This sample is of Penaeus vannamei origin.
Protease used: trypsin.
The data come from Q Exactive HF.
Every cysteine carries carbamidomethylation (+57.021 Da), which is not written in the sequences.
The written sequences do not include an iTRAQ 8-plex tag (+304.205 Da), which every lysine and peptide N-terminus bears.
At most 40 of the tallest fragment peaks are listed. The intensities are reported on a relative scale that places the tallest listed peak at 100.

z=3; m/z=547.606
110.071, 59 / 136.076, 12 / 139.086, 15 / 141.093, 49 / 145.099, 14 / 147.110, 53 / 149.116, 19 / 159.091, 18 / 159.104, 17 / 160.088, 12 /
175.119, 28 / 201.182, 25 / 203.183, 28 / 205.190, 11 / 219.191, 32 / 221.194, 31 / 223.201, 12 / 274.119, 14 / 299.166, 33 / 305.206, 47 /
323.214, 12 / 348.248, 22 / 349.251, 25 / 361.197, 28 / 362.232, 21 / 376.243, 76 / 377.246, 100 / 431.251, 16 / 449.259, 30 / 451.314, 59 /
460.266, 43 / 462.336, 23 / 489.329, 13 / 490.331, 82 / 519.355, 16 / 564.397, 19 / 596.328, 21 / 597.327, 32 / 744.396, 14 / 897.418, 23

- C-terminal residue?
  R = arginine.

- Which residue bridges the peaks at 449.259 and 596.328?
  The step is 147.069; phenylalanine (F) has residue mass 147.068 and matches it.

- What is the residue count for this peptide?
  It contains 11 residues.

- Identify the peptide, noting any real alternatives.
  1. GSFADDFHVWR: very strong, 99%

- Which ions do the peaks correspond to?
  imm(H): 110.071
imm(W): 159.091
y1: 175.119
y4²⁺: 299.166
y2: 361.197
b1: 362.232
b2-H2O: 431.251
b2: 449.259
y3: 460.266
b3: 596.328
y4: 597.327
y5: 744.396
b6: 897.418

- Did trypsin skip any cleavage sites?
  None were missed.

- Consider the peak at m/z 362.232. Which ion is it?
  Identity of m/z 362.232: b1 - the first residue (G), charge 1+.

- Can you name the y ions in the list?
  y1, y2, y3, y4 and y5.